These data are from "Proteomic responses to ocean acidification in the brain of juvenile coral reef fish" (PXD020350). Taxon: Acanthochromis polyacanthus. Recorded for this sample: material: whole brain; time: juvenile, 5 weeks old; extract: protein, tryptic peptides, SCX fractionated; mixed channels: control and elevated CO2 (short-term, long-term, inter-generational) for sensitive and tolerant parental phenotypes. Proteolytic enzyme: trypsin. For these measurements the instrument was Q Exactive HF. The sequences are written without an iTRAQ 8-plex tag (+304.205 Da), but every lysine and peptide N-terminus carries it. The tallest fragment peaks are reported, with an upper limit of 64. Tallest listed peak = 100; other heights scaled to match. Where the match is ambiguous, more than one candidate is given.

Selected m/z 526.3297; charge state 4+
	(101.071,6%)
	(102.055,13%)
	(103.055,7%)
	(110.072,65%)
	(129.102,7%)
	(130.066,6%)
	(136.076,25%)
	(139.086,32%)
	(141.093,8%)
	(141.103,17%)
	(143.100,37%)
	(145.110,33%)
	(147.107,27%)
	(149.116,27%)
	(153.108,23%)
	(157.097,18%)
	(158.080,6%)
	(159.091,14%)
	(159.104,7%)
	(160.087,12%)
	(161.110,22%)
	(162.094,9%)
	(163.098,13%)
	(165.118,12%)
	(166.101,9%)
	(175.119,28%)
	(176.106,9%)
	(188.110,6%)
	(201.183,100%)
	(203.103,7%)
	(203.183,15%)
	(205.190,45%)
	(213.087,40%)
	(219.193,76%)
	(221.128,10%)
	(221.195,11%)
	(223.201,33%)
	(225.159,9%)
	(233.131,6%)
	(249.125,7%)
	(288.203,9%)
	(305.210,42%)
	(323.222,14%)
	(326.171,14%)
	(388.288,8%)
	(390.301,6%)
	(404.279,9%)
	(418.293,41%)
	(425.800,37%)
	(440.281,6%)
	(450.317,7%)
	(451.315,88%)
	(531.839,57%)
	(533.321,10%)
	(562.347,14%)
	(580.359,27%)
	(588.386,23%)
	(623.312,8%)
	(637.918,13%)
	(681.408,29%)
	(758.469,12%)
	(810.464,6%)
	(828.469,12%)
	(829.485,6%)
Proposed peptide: LKPDLVFTEK
Confidence in the match: 0.99
Molecular formula: C77[13C]21H164N21[15N]3O25
Monoisotopic mass: 2101.2915 Da
Bond coverage: 8 of 9
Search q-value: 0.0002
Observed mass: 2101.290 Da
Residues whose order the peaks leave open: P3-D4
Peak identities:
102.055	E immonium
305.210	whole tag
326.171	int PDL
390.301	a_1
418.293	b_1
425.800	b_2 2+
451.315	y_1
531.839	b_4 2+
562.347	y_9 3+
580.359	y_2
588.386	b_5 2+
637.918	b_6 2+
681.408	y_3
758.469	int KPDL
810.464	y_4-H2O
828.469	y_4